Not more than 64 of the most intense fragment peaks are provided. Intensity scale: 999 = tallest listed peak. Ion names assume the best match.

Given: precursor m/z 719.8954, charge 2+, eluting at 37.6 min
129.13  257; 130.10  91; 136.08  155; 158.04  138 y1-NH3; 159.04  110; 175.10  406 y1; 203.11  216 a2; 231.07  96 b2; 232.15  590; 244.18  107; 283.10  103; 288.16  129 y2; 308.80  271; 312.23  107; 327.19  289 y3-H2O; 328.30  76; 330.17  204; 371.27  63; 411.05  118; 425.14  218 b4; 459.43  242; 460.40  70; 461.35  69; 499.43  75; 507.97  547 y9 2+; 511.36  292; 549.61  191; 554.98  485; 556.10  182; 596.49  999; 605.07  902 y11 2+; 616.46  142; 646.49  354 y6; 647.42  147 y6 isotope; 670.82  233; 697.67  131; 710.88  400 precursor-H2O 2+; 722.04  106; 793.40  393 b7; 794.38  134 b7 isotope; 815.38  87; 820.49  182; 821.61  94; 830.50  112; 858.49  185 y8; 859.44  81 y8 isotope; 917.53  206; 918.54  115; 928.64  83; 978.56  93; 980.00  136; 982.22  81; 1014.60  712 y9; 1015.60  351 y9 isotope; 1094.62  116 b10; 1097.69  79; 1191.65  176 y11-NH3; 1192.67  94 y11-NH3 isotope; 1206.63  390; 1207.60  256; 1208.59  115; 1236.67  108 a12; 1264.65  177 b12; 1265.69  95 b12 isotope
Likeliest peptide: MVPPRPDSLTGLR
Chance of being right: 99%
Modified residues: none
Formula: C62H107N19O18S
Precursor error: +0.0 ppm
Explained intensity: 46%
Cleavages seen: 7 of 12
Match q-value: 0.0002
Protein match: Plakophilin-4 (Pkp4, Q68FH0)
Protein's organism: Mus musculus
Measured neutral mass: 1437.776 Da
Order not fixed by the main ion series: M1-V2, P6-D7, S8-T10

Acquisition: Biological source: Mus musculus. Conditions of this sample: strain: TX1072 female embryonic stem cell line or derived clone; material: embryonic stem cell nuclear extract; extract: anti-FLAG immunoprecipitation, on-bead digest. Digest: trypsin. For these measurements the instrument was Orbitrap Fusion and fragmentation was done by HCD. The fragment scans are low resolution (about ±0.5 m/z).